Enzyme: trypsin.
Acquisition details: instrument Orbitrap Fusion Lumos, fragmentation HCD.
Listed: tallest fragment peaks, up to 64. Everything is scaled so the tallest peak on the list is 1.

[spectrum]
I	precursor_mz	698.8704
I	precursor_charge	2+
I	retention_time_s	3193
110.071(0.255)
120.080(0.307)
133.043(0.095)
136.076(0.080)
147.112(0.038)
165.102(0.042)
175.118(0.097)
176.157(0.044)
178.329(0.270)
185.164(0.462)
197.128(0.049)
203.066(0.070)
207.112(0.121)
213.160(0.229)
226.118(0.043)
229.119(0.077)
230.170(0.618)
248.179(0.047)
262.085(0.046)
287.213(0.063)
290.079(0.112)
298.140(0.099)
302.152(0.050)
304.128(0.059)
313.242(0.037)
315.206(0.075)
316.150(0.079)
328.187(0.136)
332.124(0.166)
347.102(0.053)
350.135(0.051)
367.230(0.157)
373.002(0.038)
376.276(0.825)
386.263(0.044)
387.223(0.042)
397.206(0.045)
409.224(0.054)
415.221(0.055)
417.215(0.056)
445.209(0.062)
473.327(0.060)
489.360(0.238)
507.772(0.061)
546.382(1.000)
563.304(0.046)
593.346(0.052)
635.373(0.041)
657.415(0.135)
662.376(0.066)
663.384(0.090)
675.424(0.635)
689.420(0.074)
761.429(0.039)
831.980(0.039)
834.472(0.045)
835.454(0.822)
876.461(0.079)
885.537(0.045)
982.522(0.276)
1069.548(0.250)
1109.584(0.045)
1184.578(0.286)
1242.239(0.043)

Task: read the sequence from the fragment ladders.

The precursor at m/z 698.8704 with charge 2+ has a neutral mass of 1395.726 Da.

y ladder (C-terminus first), start = water + proton (19.018):
y1 376.276: +357.258 = K(+229.16)
y2 489.360: +113.084 = L/I
y3 546.382: +57.022 = G
y4 675.424: +129.042 = E
y5 835.454: +160.030 = C(+57.02)
y6 982.522: +147.068 = F
y7 1069.548: +87.026 = S
y8 1184.578: +115.030 = D
Remaining mass between the last y ion and MH+: 212.16 = a mass that would fit L/I + V

Stepping through the b ions from the N-terminus, beginning from a proton (1.007):
b2 213.160: +212.153 = a mass that would fit L/I + V
b3 328.187: +115.027 = D
b4 415.221: +87.034 = S

Putting the steps together: <212.153>DSFC[Carbamidomethyl]EGLK[TMT6plex]. This is not a full sequence. Any L could be I.

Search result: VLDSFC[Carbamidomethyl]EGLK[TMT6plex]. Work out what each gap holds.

212.153 Da is VL, whose residues add up to 212.152.
Total: 1395.727 Da calculated, 1395.726 Da from the precursor.

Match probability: 99%
Ions assigned: y1 = 376.28, y2 = 489.36, y3 = 546.38, y4 = 675.42, y5 = 835.45, y6 = 982.52, y7 = 1069.55, y8 = 1184.58, b2 = 213.16, b3 = 328.19, b4 = 415.22, y4-H2O = 657.42, y5-H2O++ = 409.22, b4-H2O = 397.21, a2 = 185.16, a4 = 387.22, int. DS = 203.07, int. LD = 229.12, int. C[Carbamidomethyl]E-CO = 262.09, int. C[Carbamidomethyl]E = 290.08, int. LDS-H2O = 298.14, int. LDS = 316.15, int. DSF-H2O = 332.12, int. C[Carbamidomethyl]EG = 347.10, int. DSF = 350.14, imm(F) = 120.08, imm(C(cam)) = 133.04, whole tag = 230.17